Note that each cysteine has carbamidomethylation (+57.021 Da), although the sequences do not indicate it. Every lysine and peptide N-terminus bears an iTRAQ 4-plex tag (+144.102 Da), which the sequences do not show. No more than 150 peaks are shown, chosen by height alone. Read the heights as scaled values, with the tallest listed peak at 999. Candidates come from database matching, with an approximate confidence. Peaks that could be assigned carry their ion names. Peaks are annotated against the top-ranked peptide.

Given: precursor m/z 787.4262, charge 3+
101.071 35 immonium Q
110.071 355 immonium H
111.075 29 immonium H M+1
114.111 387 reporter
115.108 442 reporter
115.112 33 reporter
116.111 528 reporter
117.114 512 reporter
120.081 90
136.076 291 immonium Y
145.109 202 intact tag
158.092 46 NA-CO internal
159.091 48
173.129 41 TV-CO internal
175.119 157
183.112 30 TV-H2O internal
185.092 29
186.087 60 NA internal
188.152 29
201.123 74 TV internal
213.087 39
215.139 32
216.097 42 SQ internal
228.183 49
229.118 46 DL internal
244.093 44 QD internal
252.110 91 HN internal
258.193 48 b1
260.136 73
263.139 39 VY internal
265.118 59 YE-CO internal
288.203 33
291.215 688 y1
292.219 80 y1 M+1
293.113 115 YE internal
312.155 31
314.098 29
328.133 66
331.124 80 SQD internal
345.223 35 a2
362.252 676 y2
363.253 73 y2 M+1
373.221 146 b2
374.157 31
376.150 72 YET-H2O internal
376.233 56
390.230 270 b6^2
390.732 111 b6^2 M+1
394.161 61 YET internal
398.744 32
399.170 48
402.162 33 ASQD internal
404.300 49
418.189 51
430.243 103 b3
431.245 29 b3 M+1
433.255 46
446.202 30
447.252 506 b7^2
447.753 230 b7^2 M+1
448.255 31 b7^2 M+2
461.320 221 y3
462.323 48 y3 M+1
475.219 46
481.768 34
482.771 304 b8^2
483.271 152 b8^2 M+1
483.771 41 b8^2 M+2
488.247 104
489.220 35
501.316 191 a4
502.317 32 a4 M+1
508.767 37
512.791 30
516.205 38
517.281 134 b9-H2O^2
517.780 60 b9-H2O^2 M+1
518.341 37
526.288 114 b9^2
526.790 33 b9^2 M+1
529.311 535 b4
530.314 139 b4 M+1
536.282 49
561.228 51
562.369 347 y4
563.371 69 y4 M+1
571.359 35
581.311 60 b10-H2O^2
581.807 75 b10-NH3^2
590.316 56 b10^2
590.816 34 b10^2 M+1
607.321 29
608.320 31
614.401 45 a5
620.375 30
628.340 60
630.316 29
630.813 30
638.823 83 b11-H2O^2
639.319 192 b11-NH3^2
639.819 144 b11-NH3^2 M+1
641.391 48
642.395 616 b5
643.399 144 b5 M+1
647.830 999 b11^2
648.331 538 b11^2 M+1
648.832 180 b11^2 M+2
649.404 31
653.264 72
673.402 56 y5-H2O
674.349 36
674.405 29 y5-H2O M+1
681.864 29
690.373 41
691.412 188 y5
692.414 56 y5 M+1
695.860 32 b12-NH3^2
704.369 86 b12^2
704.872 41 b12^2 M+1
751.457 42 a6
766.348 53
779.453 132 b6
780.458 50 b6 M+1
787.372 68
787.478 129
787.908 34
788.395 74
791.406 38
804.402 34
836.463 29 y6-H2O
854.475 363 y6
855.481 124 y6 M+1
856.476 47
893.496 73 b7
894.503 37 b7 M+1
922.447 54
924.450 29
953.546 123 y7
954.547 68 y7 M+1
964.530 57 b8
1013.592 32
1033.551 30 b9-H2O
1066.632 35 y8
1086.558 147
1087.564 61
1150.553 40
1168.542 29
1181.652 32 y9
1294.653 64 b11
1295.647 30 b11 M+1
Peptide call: LDGVLHNASQDLVYETVAK
Confidence: 99%
Competing matches: none found
PTMs: only the fixed ones | Theoretical neutral mass: 2359.2627 Da | Error: -2.5 ppm | Cleavages seen: 18 of 18 | Taxon: Mus musculus | Observed mass: 2359.257 Da

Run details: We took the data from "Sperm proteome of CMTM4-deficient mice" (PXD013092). The sample was taken from Mus musculus. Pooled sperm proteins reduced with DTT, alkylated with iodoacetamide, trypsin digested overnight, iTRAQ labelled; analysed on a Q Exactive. The sample: material: sperm; itraq mix: Cmtm4 knockout and wild type. The peptides result from digestion with trypsin. Instrument of acquisition: Q Exactive.